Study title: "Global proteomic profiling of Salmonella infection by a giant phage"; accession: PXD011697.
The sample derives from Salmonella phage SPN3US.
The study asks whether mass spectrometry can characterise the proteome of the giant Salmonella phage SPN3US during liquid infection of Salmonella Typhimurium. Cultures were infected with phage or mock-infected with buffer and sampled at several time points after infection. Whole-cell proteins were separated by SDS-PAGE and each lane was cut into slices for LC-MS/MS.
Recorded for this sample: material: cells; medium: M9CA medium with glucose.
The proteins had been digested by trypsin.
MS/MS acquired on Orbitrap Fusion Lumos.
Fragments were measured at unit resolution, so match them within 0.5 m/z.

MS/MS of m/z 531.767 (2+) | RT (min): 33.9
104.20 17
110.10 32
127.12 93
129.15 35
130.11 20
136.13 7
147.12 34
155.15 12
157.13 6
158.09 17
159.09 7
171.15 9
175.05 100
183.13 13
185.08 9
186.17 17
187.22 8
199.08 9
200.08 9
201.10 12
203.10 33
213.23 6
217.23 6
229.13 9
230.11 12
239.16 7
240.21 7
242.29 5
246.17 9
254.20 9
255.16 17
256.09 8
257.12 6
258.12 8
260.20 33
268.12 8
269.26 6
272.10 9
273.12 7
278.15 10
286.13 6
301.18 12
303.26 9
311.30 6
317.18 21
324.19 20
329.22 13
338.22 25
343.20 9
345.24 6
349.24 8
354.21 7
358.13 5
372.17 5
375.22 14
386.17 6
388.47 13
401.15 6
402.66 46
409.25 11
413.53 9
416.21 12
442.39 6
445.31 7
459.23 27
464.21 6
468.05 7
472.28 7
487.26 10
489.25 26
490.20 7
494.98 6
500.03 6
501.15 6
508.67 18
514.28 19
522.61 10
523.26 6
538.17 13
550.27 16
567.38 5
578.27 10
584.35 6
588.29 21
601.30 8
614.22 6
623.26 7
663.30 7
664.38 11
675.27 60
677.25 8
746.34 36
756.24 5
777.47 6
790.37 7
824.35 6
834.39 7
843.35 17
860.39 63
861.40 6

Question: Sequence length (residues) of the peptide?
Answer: Number of residues: 10.

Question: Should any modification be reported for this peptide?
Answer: No modifications to list.

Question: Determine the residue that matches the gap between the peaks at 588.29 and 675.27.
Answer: Here the gap is 86.98, a match for serine (S) with its residue mass of 87.03.

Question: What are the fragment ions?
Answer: 147.12 y1+, 260.20 y2+, 375.22 y3+, 489.25 y4+, 588.29 y5+, 675.27 y6+, 338.22 y6++, 746.34 y7+, 860.39 y8+, 203.10 b2+, 317.18 b3+, 129.15 y1-H2O+, 472.28 y4-NH3+, 185.08 b2-H2O+, 175.05 a2+, 522.61 precursor-H2O++, 490.20 y4+ isotope, 861.40 y8+ isotope

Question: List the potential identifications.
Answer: AMNASVNDLK
Confidence: 99%